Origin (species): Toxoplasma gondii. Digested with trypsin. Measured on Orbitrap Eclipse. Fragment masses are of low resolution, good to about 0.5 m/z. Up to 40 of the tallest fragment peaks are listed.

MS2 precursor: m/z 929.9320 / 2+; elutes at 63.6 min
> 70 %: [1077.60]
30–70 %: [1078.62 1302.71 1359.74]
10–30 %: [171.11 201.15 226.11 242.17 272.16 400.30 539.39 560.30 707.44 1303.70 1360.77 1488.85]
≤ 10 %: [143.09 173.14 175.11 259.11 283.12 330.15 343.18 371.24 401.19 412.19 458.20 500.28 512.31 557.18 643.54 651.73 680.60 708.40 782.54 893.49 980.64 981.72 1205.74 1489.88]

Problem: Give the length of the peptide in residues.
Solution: A total of 17 residues.

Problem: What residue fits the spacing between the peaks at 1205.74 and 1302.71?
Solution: The spacing of 96.97 matches proline (P), whose residue mass is 97.05.

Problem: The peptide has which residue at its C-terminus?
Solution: R = arginine.

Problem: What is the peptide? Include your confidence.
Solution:
- VAAEEGPQPSWFC[+57.0215]GAPR	99%

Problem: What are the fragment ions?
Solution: 175.11 y1, 272.16 y2, 400.30 y4, 560.30 y5, 707.44 y6, 893.49 y7, 980.64 y8, 1077.60 y9, 1205.74 y10, 1302.71 y11, 1359.74 y12, 680.60 y12++, 1488.85 y13, 171.11 b2, 242.17 b3, 371.24 b4, 500.28 b5, 782.54 b8, 143.09 a2, 539.39 b6-H2O or y9++, 708.40 y6 isotope, 981.72 y8 isotope, 1078.62 y9 isotope, 1303.70 y11 isotope, 1360.77 y12 isotope, 1489.88 y13 isotope

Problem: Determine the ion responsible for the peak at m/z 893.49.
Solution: m/z 893.49 is y7: the last 7 residues (WFCGAPR), charge 1+.

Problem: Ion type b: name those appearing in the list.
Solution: b2, b3, b4, b5 and b8.

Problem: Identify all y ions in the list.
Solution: y1, y2, y4, y5, y6, y7, y8, y9, y10, y11, y12 and y13.